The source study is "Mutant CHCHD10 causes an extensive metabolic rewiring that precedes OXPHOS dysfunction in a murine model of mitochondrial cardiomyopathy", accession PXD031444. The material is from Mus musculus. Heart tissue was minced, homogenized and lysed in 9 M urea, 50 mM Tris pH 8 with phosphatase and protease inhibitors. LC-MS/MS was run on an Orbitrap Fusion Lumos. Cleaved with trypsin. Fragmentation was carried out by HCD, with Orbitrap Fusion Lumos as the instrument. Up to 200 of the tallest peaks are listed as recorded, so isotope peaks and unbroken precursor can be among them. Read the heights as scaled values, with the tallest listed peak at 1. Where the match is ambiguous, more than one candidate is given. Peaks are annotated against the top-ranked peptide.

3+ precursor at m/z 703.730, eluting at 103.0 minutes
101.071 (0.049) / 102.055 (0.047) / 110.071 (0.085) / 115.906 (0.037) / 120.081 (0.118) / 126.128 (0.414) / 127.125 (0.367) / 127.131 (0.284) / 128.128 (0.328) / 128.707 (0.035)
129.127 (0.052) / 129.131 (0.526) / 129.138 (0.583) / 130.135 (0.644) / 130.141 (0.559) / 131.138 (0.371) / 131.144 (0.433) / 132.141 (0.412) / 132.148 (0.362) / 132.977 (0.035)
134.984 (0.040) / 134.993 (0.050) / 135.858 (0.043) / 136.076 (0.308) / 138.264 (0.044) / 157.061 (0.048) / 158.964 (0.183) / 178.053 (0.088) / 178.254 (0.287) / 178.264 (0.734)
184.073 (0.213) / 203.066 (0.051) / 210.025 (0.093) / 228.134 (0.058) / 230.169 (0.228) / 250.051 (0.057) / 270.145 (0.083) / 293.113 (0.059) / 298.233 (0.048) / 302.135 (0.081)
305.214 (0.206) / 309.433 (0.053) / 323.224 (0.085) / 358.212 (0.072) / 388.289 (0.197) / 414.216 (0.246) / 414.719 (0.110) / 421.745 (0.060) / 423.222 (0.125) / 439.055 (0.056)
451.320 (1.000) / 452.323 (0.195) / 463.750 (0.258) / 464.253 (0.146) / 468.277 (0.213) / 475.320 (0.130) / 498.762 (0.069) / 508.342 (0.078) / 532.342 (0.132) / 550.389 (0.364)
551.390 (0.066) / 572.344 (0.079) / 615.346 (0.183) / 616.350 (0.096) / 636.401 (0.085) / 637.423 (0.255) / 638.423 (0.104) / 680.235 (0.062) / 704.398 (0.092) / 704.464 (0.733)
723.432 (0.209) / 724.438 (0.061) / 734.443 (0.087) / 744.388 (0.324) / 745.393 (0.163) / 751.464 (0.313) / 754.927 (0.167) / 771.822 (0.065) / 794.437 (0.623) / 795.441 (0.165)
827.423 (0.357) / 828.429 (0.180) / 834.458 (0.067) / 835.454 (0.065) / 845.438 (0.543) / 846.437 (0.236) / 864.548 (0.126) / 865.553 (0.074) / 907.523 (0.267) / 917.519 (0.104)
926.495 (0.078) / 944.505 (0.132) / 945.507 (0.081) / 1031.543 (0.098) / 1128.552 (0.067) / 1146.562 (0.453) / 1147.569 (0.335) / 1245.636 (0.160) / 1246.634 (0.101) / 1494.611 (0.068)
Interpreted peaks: y1 (451.320); y2 (550.389); y3 (637.423); y4 (751.464); y5 (864.548); b1 (468.277); b2 (615.346); b3 (744.388); b4 (845.438); b5 (944.505); b6 (1031.543); b7 (1146.562); b8 (1245.636); y4-NH3 (734.443); b4-H2O (827.423); b5-H2O (926.495); b7-H2O (1128.552); SD internal (203.066); LN internal (228.134); VSD internal (302.135); E immonium (102.055); F immonium (120.081); Y immonium (136.076); whole tag (305.214); reporter ion (126.128); reporter ion (127.125); reporter ion (127.131); reporter ion (128.128); reporter ion (129.127); reporter ion (129.131); reporter ion (129.138); reporter ion (130.135); reporter ion (130.141); reporter ion (131.138); reporter ion (131.144); reporter ion (132.141); reporter ion (132.148); y1 13C (452.323); y2 13C (551.390); b2 13C (616.350); y3 13C (638.423); b3 13C (745.393); b4-H2O 13C (828.429); b4 13C (846.437); y5 13C (865.553); b5 13C (945.507); b7 13C (1147.569); b8 13C (1246.634)
Proposed peptide: [TMTpro]-YFETVSDVLNSVK[TMTpro]
Match confidence: firm
Modified residues: a TMTpro tag on the N-terminus and a TMTpro tag on K13 | Molecular formula: C84[13C]14H155N17[15N]4O29 | Theoretical neutral mass: 2108.1651 Da | Matched intensity: 63% | Protein: Conserved oligomeric Golgi complex subunit 2 (Cog2, Q921L5) | Position in protein: 638-650 | Observed mass: 2108.168 Da | Order not fixed by the main ion series: none
Likely interfering peptide: [TMTpro]-GLGFDIYEGQITALLGHSGAGK[TMTpro], 4+, precursor 703.89. Ions: b2 (475.320); y2 (508.342); b3 (532.342); y4 (636.401); y5 (723.432); b5 (794.437); b6 (907.523); y7 (917.519)